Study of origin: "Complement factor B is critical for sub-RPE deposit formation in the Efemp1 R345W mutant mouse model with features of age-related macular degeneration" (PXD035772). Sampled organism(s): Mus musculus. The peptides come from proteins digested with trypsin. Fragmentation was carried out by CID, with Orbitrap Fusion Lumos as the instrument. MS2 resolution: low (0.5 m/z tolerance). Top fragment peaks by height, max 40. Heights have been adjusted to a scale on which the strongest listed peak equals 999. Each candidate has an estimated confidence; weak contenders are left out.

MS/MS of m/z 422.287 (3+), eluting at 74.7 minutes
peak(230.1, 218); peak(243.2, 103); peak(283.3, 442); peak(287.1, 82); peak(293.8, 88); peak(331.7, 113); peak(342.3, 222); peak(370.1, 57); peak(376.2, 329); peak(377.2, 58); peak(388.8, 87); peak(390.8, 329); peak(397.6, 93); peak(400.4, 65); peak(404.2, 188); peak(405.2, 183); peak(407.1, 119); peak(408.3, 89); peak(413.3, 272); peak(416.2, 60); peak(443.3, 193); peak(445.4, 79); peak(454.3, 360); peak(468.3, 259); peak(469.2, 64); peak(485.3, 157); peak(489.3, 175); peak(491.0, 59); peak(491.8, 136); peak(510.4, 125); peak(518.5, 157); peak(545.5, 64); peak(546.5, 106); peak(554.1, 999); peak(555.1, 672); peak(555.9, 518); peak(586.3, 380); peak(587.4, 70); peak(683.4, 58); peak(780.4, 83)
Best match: [+229.1629]-VRPPPLK[+229.1629]
Probability: 99%
PTMs: a TMT 6/10/11-plex tag on the N-terminus and a TMT 6/10/11-plex tag on K7 | Calculated mass: 1263.8433 Da | Explained intensity: 33% | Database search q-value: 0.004 | Protein: Protein capicua homolog (Cic, Q924A2) | Measured neutral mass: 1263.839 Da
Identified fragments: [(243.2, "b2^2+"), (293.8, "y3^2+"), (342.3, "y4^2+"), (376.2, "y1"), (377.2, "y1 iso1"), (388.8, "b5^2+"), (390.8, "y5^2+"), (416.2, "parent-18^3+"), (445.4, "b6^2+"), (468.3, "b2-17"), (469.2, "b2-17 iso1"), (485.3, "b2"), (489.3, "y2"), (586.3, "y3"), (587.4, "y3 iso1"), (683.4, "y4"), (780.4, "y5")]